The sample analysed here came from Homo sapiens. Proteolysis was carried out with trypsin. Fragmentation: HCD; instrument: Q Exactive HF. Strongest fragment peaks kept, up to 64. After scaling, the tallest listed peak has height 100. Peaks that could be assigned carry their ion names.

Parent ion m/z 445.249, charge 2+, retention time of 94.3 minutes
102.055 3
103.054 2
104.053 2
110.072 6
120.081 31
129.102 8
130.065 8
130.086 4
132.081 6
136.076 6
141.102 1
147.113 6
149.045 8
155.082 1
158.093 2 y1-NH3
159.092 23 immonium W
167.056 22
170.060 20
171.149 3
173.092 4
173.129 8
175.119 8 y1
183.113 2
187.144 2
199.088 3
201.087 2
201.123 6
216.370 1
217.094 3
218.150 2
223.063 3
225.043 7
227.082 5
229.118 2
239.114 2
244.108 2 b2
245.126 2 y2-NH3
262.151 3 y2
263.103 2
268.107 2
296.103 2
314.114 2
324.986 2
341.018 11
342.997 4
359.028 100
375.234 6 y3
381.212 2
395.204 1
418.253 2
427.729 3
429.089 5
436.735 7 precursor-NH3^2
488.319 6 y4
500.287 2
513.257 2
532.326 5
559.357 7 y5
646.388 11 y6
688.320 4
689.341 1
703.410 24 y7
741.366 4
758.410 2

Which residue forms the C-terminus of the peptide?
R, arginine.

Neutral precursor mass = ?
888.483 Da, i.e. (m/z − 1.00728) × 2.

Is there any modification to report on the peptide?
No modification to report.

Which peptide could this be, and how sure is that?
1. WGSALLSR: almost certain, 99%